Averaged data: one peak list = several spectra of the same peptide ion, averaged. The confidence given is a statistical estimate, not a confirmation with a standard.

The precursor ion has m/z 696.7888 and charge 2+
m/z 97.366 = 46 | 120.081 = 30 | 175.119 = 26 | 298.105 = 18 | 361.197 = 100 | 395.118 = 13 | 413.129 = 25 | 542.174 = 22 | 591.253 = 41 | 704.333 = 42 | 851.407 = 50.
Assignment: E(pyro)GEDEFLDDWR
Assignment confidence: high
PTMs: cyclisation to pyroglutamate on E1 | Elemental formula: C61H81N15O23 | Calculated monoisotopic mass: 1391.5630 Da | Matched intensity: 89% | From protein: Chaperone protein HtpG (htpG, P0A6Z3) | Residues: 182-192
Peak assignments: Imm-F at 120.08 | y1+ at 175.12 | b3+ at 298.11 | y2+ at 361.20 | b4-H2O+ at 395.12 | b4+ at 413.13 | b5+ at 542.17 | y4+ at 591.25 | y5+ at 704.33 | y6+ at 851.41

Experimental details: Sample organism: Escherichia coli. Fragmentation was carried out by HCD.